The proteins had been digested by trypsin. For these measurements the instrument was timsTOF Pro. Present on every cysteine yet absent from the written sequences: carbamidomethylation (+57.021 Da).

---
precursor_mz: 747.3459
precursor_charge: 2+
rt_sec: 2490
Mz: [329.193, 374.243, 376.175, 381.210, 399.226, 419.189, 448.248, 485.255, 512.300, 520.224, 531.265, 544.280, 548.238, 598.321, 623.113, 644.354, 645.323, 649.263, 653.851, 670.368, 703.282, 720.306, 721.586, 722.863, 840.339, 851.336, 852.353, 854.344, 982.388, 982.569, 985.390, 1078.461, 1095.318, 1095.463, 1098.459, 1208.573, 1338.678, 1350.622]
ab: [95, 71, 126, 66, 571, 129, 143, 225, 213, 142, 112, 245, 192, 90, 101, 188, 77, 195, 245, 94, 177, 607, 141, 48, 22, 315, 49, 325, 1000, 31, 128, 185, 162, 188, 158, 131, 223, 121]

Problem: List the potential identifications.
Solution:
1. ADVILMMAECNAR (99%)

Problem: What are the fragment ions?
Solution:
  982.388 y8
  720.306 y6
  399.226 b4
  851.336 y7
  512.300 b5
  649.263 y5
  548.238 y9^2
  1095.463 y9
  1078.461 y9-NH3
  703.282 y6-NH3
  520.224 y4
  1208.573 y10
  645.323 y11-H2O^2
  381.210 b4-H2O

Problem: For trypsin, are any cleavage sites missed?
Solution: None present.

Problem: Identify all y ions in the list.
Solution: y4, y5, y6, y7, y8, y9 and y10.

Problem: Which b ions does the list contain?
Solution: b4 and b5.